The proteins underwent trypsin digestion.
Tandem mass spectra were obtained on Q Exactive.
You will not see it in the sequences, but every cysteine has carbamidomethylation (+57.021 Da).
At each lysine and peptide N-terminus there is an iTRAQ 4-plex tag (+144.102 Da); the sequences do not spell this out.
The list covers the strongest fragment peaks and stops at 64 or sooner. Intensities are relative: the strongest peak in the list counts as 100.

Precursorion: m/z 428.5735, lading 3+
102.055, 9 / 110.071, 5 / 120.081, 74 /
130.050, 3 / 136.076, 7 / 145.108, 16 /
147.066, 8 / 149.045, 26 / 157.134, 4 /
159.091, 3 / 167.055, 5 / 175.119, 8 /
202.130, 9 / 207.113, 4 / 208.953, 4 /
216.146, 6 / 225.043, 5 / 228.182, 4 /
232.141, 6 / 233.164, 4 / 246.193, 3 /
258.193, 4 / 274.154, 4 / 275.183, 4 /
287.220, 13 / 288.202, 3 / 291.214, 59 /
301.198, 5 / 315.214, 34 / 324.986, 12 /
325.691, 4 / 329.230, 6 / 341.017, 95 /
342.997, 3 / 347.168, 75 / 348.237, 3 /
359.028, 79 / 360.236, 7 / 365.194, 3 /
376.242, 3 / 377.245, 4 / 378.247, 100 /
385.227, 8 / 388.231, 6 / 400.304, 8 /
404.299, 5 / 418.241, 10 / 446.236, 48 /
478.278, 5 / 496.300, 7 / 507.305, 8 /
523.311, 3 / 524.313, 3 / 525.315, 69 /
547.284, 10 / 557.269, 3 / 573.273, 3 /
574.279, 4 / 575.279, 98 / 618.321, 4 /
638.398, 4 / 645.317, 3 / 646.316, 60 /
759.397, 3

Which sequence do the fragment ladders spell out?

In neutral form, the 3+ precursor at m/z 428.5735 has a mass of 1282.699 Da.

The y ions, taken from the C-terminus, build up from water plus a proton (19.018):
y1 291.214: +272.196 = K(+144.10)
y2 378.247: +87.033 = S
y3 525.315: +147.068 = F
y4 638.398: +113.083 = L/I
Step from the last y ion to MH+: 645.31 = a gap of unknown composition

b series, N-terminal residue first, counted from a proton (1.007):
b1 232.141: +231.134 = S with the terminal +144.10
b2 347.168: +115.027 = D
b3 446.236: +99.068 = V
b4 575.279: +129.043 = E
b5 646.316: +71.037 = A
b6 759.397: +113.081 = L/I
From: last b ion; to: whole peptide (MH+ - H2O); difference: 506.30 = a gap of unknown composition

Match: SDVEAIFSK, calculated mass 1282.701 Da. The masses do not tell L from I, so that choice is not read from the ladders.

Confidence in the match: secure
Identified fragments: 291.214 -> y1 | 378.247 -> y2 | 525.315 -> y3 | 638.398 -> y4 | 232.141 -> b1 | 347.168 -> b2 | 446.236 -> b3 | 575.279 -> b4 | 646.316 -> b5 | 759.397 -> b6 | 360.236 -> y2-H2O | 507.305 -> y3-H2O | 557.269 -> b4-H2O | 418.241 -> a3 | 547.284 -> a4 | 618.321 -> a5 | 102.055 -> immonium E | 120.081 -> immonium F | 145.108 -> tag ion